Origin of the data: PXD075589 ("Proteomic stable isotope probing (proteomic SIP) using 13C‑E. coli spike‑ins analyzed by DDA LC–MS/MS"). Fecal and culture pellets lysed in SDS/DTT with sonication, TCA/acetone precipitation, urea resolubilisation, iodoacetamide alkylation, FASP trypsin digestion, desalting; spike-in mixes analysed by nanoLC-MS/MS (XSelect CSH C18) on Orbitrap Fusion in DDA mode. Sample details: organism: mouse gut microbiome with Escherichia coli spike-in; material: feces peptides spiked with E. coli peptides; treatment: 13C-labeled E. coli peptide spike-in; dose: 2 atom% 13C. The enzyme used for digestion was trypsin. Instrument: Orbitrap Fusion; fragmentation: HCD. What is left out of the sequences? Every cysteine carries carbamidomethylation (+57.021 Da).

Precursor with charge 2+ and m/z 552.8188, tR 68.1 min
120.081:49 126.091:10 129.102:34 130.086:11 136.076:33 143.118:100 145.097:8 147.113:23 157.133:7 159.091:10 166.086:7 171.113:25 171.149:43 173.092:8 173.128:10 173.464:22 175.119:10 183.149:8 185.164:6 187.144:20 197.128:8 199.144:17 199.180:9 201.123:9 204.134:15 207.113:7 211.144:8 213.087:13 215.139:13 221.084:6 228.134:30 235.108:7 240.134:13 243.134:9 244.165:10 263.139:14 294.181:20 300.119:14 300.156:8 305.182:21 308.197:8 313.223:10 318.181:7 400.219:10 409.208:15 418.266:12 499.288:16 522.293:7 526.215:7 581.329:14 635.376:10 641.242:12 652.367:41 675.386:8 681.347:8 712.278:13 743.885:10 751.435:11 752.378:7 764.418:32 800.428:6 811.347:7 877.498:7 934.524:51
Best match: GIGIELIDFK
Match probability: 0.99
Lower-ranked matches: none in contention
Calculated monoisotopic mass: 1103.6227 Da | Precursor error: +0.3 ppm | Bonds covered: 8 of 9 | Neutral mass: 1103.623 Da | Order not shown by the fragments: G1-I2
What each peak is:
120.081 Imm-F
129.102 y1-H2O
130.086 y1-NH3
143.118 a2
147.113 y1
171.113 b2
228.134 b3
294.181 y2
300.156 GIE internal
409.208 y3
522.293 y4
635.376 y5
764.418 y6
877.498 y7
934.524 y8